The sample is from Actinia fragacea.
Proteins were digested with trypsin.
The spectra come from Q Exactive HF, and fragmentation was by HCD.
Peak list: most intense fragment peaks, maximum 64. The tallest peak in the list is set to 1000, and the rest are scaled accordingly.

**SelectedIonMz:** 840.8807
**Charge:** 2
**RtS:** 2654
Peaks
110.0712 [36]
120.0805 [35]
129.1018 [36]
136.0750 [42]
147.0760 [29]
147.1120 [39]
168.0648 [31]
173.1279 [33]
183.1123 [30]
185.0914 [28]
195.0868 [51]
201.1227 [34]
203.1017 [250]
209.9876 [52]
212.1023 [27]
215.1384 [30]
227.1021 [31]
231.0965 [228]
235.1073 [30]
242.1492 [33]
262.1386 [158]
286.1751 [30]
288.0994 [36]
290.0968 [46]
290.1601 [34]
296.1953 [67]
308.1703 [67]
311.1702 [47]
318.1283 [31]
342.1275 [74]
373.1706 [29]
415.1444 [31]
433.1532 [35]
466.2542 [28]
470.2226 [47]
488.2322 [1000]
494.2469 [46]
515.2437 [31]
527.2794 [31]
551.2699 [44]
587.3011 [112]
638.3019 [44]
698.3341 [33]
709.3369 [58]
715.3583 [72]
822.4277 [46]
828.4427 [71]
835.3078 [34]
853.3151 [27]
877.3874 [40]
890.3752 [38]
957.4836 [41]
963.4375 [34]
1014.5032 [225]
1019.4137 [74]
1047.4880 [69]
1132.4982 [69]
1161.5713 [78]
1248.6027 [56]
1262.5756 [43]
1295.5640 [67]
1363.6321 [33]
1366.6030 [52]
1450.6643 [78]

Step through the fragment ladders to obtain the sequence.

Precursor m/z = 840.8807, charge = 2+, neutral mass = 1679.747 Da.

Here is the y series, read from the C-terminus and starting from water plus a proton (19.018):
y1 147.1120: +128.0942 = K
y2 262.1386: +115.0266 = D
y4 488.2322: +226.0936 = a mass that would fit E + P
y5 587.3011: +99.0689 = V
y6 715.3583: +128.0572 = Q
y7 828.4427: +113.0844 = L/I
y8 957.4836: +129.0409 = E
y9 1014.5032: +57.0196 = G
y10 1161.5713: +147.0681 = F
y11 1248.6027: +87.0314 = S
y12 1363.6321: +115.0294 = D
y13 1450.6643: +87.0322 = S
End of the y ladder to MH+: 230.09 = a mass that would fit E + T, or M + V

Here is the b series, read from the N-terminus and starting from a proton (1.007):
b2 231.0965: +230.0892 = a mass that would fit E + T, or M + V
b3 318.1283: +87.0318 = S
b4 433.1532: +115.0249 = D
b ion 853.3151: +420.1619 = unidentified residues

Together the steps give <230.0892>SDSFGELQV<226.0936>DK, with each open stretch written as its mass. Read L as L or I.

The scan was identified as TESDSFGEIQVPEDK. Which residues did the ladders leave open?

TE weighs 230.090, for the gap of 230.0892.
PE weighs 226.095, for the gap of 226.0936.
The peptide's calculated mass is 1679.753 Da.

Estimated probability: 99%
Fragment annotation: F immonium at 120.0805; y1-H2O at 129.1018; y1 at 147.1120; a2 at 203.1017; internal PE at 227.1021; b2 at 231.0965; internal SF at 235.1073; internal IQ at 242.1492; y2 at 262.1386; internal SDS at 290.0968; b3 at 318.1283; internal PED at 342.1275; y3-H2O at 373.1706; b4-H2O at 415.1444; b4 at 433.1532; y4-H2O at 470.2226; y4 at 488.2322; y5 at 587.3011; y6-NH3 at 698.3341; y6 at 715.3583; y7 at 828.4427; b8-H2O at 835.3078; b8 at 853.3151; y8 at 957.4836; y9 at 1014.5032; y10 at 1161.5713; y11 at 1248.6027; y12 at 1363.6321; y13 at 1450.6643